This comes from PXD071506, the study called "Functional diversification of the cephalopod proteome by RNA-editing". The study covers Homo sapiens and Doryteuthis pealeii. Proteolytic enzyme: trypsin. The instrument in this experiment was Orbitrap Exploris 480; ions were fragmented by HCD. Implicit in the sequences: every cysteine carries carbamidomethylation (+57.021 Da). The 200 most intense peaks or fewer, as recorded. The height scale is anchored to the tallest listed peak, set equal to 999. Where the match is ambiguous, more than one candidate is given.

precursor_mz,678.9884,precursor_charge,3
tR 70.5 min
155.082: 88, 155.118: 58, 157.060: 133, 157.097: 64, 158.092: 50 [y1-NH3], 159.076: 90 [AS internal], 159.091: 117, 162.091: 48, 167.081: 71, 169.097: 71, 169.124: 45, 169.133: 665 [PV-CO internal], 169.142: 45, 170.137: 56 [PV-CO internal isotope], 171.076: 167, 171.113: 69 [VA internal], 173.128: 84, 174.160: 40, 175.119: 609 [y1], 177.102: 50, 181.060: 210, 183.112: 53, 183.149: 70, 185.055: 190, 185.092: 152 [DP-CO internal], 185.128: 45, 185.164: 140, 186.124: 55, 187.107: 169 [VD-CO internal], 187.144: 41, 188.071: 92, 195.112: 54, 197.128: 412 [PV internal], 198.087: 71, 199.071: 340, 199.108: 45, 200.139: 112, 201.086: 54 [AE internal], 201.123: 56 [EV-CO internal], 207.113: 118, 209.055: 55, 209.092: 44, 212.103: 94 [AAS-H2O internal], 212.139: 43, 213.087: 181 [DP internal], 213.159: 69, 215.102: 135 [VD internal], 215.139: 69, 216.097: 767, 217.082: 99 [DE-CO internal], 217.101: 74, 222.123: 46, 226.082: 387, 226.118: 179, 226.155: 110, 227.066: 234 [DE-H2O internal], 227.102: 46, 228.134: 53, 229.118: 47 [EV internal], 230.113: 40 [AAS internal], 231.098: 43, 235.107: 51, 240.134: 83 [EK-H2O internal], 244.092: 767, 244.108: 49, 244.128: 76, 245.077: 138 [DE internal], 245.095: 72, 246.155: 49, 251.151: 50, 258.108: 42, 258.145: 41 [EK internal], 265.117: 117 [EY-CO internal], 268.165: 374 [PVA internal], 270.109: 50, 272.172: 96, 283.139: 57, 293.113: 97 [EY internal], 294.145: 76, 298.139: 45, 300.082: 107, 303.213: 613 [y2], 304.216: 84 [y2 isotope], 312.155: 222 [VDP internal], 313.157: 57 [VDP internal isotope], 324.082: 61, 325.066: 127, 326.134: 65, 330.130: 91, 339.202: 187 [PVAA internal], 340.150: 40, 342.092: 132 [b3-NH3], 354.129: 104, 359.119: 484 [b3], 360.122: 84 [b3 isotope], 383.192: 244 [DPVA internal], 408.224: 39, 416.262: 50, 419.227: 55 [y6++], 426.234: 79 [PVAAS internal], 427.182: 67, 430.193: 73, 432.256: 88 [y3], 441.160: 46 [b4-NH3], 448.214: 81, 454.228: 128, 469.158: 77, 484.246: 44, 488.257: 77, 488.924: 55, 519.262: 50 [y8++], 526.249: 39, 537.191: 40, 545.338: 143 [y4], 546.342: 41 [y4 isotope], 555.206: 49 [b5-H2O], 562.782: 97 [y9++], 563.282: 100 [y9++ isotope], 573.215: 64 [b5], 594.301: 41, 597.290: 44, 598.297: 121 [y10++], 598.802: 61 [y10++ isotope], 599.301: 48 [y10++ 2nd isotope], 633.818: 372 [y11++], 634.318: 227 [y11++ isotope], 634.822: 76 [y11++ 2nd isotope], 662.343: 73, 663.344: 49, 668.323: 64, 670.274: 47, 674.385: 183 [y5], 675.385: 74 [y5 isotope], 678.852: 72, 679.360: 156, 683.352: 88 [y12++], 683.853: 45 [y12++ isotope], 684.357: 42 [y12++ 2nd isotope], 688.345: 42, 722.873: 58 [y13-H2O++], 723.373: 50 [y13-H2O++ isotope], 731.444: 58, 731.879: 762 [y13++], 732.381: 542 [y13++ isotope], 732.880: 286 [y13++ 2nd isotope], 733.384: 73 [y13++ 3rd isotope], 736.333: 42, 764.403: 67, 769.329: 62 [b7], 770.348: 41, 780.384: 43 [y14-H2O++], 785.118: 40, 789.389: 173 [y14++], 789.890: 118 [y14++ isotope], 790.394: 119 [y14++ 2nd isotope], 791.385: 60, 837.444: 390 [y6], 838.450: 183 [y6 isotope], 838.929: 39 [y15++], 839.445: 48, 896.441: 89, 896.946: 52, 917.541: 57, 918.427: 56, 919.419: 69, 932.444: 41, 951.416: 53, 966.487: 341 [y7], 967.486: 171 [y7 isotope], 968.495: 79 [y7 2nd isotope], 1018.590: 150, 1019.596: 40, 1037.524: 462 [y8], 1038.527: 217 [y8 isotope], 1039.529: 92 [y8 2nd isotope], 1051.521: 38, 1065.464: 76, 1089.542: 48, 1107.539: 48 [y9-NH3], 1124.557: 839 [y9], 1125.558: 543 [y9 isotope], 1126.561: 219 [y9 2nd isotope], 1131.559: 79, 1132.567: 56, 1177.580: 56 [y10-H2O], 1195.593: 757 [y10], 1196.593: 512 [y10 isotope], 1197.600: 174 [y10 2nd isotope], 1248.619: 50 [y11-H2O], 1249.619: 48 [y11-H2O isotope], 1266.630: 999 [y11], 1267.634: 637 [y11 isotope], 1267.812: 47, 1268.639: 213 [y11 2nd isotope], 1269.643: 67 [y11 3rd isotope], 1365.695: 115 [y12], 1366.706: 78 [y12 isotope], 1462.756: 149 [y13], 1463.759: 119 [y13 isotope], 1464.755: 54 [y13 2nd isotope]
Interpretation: NDEVDPVAASAEYELEKR (prob. 0.60); alternatively NEDVDPVAASAEYELEKR (prob. 0.40)
Measured neutral mass: 2033.943 Da